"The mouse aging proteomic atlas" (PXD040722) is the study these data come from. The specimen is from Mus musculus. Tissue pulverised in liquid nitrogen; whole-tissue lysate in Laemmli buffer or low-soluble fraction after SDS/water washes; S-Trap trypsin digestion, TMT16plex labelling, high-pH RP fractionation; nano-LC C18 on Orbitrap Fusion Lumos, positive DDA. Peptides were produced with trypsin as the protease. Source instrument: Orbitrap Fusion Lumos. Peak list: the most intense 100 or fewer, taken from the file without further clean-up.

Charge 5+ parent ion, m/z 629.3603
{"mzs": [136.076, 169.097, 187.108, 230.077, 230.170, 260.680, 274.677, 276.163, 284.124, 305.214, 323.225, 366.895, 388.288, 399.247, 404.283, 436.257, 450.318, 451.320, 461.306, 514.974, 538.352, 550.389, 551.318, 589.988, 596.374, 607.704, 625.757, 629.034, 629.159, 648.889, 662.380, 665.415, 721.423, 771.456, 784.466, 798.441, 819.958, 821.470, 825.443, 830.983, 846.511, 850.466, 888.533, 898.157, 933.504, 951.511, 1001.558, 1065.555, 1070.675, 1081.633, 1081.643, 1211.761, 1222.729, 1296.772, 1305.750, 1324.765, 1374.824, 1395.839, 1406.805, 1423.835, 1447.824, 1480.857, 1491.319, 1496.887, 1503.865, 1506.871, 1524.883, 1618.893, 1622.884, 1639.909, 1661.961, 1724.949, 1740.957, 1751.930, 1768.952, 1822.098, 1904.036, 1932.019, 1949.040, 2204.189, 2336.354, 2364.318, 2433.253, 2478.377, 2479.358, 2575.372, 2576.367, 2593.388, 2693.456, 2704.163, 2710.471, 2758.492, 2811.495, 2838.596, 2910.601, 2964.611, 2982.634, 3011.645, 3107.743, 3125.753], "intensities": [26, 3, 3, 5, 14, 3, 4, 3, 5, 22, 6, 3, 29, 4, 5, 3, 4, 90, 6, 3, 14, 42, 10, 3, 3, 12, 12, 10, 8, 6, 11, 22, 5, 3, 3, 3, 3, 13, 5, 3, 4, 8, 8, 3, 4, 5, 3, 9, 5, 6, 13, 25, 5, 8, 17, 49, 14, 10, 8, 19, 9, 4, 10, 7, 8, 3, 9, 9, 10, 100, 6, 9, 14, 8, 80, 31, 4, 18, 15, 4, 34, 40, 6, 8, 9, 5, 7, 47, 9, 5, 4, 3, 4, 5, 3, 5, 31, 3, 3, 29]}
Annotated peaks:
451.320 → y1 +K[TMTpro]
550.389 → y2 +V
665.415 → y3 +D
1211.761 → y5 +K[TMTpro]N
1374.824 → y6 +Y
1503.865 → y7 +E
1618.893 → y8 +D
274.677 → b2^2 +[TMTpro]-RS
888.533 → b5 +PSR
366.895 → b7^3 +PL
399.247 → b8^3 +P
1324.765 → b9 +E
1423.835 → b10 +V
1524.883 → b11 +T
1639.909 → b12 +D
1768.952 → b13 +E
1932.019 → b14 +Y
2364.318 → b15 +K[TMTpro]
2478.377 → b16 +N
2593.388 → b17 +D
898.157 → b18^3 +V
436.257 → b5-NH3^2
1081.643 → b7-NH3
1406.805 → b10-NH3
1506.871 → b11-H2O
1622.884 → b12-NH3
1751.930 → b13-NH3
2575.372 → b17-H2O
1296.772 → a9
1395.839 → a10
1496.887 → a11
1740.957 → a13
625.757 → precursor-H2O^5
230.077 → internal-ND
596.374 → internal-YK[TMTpro]
662.380 → internal-K[TMTpro]ND
825.443 → internal-YK[TMTpro]ND
136.076 → imm. Y
305.214 → whole tag
2576.367 → b17-H2O+i
Top hit: [TMTpro]-RSPSRPLPEVTDEYK[TMTpro]NDVK[TMTpro] (confidence 99%)
Mods: a TMTpro tag on the N-terminus, a TMTpro tag on K15 and a TMTpro tag on K19
Precursor error: +1.5 ppm
Share of listed intensity explained: 61%
Source protein: Lupus La protein homolog (Ssb, P32067)
Residues: 91-109
Residues the ladder does not order: R1-S2, P3-R5, P6-L7